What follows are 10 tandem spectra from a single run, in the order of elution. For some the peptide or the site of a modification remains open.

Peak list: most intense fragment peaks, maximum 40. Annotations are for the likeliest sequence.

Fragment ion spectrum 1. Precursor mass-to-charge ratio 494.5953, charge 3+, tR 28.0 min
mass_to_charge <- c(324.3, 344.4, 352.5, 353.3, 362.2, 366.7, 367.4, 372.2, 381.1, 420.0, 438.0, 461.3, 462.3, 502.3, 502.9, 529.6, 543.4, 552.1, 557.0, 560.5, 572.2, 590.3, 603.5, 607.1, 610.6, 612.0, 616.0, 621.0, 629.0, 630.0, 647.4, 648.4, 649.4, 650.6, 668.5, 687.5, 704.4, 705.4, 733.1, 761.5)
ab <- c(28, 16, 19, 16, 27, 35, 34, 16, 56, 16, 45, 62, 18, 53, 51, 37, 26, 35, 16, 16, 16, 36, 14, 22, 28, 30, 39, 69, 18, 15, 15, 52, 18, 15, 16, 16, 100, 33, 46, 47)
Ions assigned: {"362.2": "y3", "461.3": "y4", "590.3": "y5", "704.4": "y6", "557.0": "y9++", "621.0": "y10++", "572.2": "y5-H2O", "647.4": "b5-H2O", "668.5": "b11++ or y11-H2O++", "462.3": "y4 iso1", "705.4": "y6 iso1"}
Proposed sequence: QLQH[+57.0215]TLNEVQSK
Reliability: 0.70
Other contenders: nothing close

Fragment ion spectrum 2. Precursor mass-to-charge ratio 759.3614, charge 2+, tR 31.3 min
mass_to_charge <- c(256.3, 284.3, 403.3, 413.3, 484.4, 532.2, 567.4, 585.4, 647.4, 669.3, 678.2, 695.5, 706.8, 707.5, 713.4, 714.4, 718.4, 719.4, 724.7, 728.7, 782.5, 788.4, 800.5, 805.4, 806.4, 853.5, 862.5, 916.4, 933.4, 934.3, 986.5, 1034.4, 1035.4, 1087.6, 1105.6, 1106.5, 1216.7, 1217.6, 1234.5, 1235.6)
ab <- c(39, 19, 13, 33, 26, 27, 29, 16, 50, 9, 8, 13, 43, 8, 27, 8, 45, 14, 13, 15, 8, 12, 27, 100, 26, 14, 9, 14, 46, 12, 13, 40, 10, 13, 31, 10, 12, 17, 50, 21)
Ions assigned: {"403.3": "y3", "532.2": "y4", "647.4": "y5", "718.4": "y6", "805.4": "y7", "933.4": "y8", "1034.4": "y9", "1105.6": "y10", "1234.5": "y11", "284.3": "b2", "413.3": "b3", "484.4": "b4", "585.4": "b5", "713.4": "b6", "800.5": "b7", "986.5": "b9", "788.4": "y7-NH3", "916.4": "y8-NH3", "1216.7": "y11-H2O", "1217.6": "y11-NH3", "567.4": "b5-H2O", "695.5": "b6-H2O", "782.5": "b7-H2O", "853.5": "b8-H2O", "256.3": "a2", "1087.6": "y10-H2O or a10", "714.4": "b6 iso1", "719.4": "y6 iso1", "806.4": "y7 iso1", "934.3": "y8 iso1", "1035.4": "y9 iso1", "1106.5": "y10 iso1", "1235.6": "y11 iso1"}
Proposed sequence: [+57.0215]-LLEATQSADENNR
Reliability: 0.65
Other contenders: nothing close

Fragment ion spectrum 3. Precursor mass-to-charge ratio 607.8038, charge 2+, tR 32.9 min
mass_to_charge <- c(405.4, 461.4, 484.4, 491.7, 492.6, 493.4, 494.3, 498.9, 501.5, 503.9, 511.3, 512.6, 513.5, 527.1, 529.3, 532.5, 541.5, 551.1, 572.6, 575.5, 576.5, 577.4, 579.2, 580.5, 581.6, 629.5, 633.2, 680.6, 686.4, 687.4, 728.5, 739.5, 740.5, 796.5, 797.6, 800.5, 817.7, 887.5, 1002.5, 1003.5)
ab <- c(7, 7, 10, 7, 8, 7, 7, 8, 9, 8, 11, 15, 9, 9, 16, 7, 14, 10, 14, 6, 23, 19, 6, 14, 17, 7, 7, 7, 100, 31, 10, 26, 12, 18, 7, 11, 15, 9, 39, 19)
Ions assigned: {"686.4": "y5", "800.5": "y6", "887.5": "y7", "1002.5": "y8", "529.3": "b5", "511.3": "b5-H2O", "687.4": "y5 iso1", "1003.5": "y8 iso1"}
Proposed sequence: LVDSNPD[+57.0215]IER
Reliability: 0.40
Other contenders: LVDSNPDIE[+57.0215]R 0.30

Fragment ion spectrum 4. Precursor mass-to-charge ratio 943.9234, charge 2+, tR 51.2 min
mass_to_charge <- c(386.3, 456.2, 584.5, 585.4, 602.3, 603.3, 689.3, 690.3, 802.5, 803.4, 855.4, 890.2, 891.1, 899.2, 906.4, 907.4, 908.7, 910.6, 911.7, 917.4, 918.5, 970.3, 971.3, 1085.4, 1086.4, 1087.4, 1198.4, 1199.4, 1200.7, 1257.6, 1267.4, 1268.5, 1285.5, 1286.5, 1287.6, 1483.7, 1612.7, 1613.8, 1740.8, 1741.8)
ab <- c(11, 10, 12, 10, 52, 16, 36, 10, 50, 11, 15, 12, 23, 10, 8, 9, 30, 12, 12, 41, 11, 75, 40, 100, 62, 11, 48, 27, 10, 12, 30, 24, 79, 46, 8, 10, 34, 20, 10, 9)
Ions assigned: {"602.3": "y5", "689.3": "y6", "802.5": "y7", "917.4": "y8", "855.4": "b7", "970.3": "b8", "1085.4": "b9", "1198.4": "b10", "1285.5": "b11", "1483.7": "b13", "1612.7": "b14", "1740.8": "b15", "1267.4": "b11-H2O", "603.3": "y5 iso1", "803.4": "y7 iso1", "918.5": "y8 iso1", "971.3": "b8 iso1", "1086.4": "b9 iso1", "1199.4": "b10 iso1", "1268.5": "b11-H2O iso1", "1286.5": "b11 iso1", "1613.8": "b14 iso1", "1741.8": "b15 iso1"}
Proposed sequence: [+27.9949]-SYSGREFDDLSPTEQK
Reliability: 0.85
Other contenders: nothing close
Theoretical neutral mass: 1885.8330 Da
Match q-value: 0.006

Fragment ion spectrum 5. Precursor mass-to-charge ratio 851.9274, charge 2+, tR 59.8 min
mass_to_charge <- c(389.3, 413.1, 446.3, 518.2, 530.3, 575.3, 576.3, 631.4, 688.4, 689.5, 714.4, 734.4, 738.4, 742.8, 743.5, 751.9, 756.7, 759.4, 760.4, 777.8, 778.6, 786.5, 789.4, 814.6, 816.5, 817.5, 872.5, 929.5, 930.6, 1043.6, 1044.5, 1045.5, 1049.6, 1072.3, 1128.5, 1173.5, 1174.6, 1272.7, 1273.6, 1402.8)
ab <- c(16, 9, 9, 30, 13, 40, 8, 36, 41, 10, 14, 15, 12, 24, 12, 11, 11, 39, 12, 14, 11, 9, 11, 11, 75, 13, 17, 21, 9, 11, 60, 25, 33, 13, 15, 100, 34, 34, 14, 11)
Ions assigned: {"389.3": "y3", "518.2": "y4", "631.4": "y5", "759.4": "y6", "872.5": "y7", "1044.5": "y8", "1173.5": "y9", "1272.7": "y10", "751.9": "y12++", "530.3": "b5", "786.5": "y13-H2O++", "413.1": "b4-H2O", "760.4": "y6 iso1", "1045.5": "y8 iso1", "1174.6": "y9 iso1", "1273.6": "y10 iso1"}
Proposed sequence: LSTEVED[+57.0215]LQLEVDR
Reliability: 0.30
Other contenders: LSTEVEDLQLE[+57.0215]VDR 0.25; LSTEVEDLQLEVD[+57.0215]R 0.20

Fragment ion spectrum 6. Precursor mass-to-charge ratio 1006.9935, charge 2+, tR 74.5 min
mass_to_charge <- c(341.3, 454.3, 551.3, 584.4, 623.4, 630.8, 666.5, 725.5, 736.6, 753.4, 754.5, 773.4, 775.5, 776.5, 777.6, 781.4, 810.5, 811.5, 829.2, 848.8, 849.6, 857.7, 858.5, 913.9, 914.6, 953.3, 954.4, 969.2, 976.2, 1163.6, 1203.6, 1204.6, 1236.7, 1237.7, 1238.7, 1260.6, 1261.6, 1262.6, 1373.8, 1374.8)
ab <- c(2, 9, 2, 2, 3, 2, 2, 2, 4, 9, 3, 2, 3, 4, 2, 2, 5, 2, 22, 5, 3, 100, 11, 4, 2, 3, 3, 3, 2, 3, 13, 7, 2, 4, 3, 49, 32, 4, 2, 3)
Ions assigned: {"666.5": "y5", "781.4": "y6", "953.3": "y8", "1163.6": "y10", "1260.6": "y11", "630.8": "y11++", "1373.8": "y12", "857.7": "y15++", "913.9": "y16++", "753.4": "b7", "623.4": "b6-NH3", "725.5": "a7", "754.5": "b7 iso1", "1261.6": "y11 iso1"}
Proposed sequence: DAIPENLPPLTADFAED[+57.0215]K
Reliability: 0.15
Other contenders: DAIPENLPPLTADFAE[+57.0215]DK 0.15; DAIPENLPPLTAD[+57.0215]FAEDK 0.05

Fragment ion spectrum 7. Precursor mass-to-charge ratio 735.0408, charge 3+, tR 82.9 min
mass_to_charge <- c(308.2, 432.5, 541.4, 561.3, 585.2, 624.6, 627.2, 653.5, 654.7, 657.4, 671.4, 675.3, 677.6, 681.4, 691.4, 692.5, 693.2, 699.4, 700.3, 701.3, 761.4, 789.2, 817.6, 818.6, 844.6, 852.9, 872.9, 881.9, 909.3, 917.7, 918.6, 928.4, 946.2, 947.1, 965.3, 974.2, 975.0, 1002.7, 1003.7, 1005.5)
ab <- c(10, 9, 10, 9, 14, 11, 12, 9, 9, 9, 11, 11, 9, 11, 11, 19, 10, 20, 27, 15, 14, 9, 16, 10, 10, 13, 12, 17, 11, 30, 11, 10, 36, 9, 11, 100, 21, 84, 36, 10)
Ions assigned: {"561.3": "y4", "761.4": "y6", "1005.5": "y8", "624.6": "y10++", "789.2": "y13++", "852.9": "y14++", "917.7": "y15++", "974.2": "y16++", "692.5": "y17+++", "627.2": "b5", "657.4": "y5-NH3"}
Proposed sequence: [+57.0215]-AKLEQTLDELEDSLEREK
Reliability: 0.25
Other contenders: AKLE[+57.0215]QTLDELEDSLEREK 0.20; AKLEQTLD[+57.0215]ELEDSLEREK 0.15; AKLEQTLDE[+57.0215]LEDSLEREK 0.05

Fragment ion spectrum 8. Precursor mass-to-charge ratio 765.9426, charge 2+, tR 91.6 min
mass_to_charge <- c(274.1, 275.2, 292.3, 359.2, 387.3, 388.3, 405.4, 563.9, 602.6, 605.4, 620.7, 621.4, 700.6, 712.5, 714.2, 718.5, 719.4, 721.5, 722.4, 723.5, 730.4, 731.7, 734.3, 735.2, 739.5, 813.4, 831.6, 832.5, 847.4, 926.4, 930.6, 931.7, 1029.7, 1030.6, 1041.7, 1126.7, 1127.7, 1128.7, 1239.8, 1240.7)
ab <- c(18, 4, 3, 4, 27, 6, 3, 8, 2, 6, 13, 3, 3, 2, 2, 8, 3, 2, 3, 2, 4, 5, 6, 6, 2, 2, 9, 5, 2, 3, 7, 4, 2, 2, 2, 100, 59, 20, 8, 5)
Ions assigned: {"605.4": "y5", "718.5": "y6", "831.6": "y7", "930.6": "y8", "1029.7": "y9", "1126.7": "y10", "563.9": "y10++", "1239.8": "y11", "620.7": "y11++", "292.3": "b2", "405.4": "b3", "1041.7": "b9", "274.1": "b2-H2O", "387.3": "b3-H2O", "719.4": "y6 iso1", "832.5": "y7 iso1", "931.7": "y8 iso1", "1030.6": "y9 iso1", "1127.7": "y10 iso1", "1240.7": "y11 iso1"}
Proposed sequence: [+57.0215]-FSIPVVLLDETLK
Reliability: 0.70
Other contenders: nothing close

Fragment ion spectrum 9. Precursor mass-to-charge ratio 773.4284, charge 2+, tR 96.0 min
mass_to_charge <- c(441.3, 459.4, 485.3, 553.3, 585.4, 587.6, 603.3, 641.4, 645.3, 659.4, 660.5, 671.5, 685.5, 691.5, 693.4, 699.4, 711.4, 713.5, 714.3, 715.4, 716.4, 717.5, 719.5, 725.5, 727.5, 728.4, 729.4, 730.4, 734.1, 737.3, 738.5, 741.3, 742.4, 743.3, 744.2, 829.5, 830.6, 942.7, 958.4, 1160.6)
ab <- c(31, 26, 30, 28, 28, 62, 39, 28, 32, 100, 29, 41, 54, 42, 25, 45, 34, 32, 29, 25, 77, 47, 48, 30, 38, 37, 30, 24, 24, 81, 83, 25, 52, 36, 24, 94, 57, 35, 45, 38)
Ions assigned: -
Proposed sequence: unassigned

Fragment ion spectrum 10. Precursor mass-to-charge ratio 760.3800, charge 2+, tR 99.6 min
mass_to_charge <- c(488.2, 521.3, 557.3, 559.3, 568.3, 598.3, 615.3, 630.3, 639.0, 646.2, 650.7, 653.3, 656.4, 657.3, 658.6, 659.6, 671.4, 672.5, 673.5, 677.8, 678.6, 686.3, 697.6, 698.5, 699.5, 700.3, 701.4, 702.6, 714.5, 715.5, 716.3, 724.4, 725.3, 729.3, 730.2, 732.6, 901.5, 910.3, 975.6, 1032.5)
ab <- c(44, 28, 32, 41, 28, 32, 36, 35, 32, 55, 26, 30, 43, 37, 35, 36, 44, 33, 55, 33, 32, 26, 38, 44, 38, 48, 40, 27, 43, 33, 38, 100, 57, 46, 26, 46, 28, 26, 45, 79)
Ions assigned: {"521.3": "y4", "1032.5": "y8", "488.2": "b5", "698.5": "b7"}
Proposed sequence: ASSLEPLD[+57.0215]ELFEL
Reliability: 0.25
Other contenders: ASSLEPLDE[+57.0215]LFEL 0.15

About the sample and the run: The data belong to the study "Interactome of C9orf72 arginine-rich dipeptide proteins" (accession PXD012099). Biological source: Drosophila melanogaster. The study identifies in vivo interaction partners of the toxic C9orf72 arginine-rich dipeptide repeat proteins (polyGR, polyPR) in adult Drosophila neurons. Tagged dipeptide proteins were expressed in adult neurons and purified by tandem affinity purification for LC-MS/MS, with polyGA as negative control and three independent replicates. Sample details: material: brain (adult neurons); genotype: elavGS-driven polyPR (90-100 repeats) with GSTAP tag; treatment: bait: polyPR; extract: tandem affinity purification (GSTAP). The sample was digested using trypsin. The spectra come from LTQ Orbitrap Velos, and fragmentation was by CID. Fragments were measured at unit resolution, so match them within 0.5 m/z.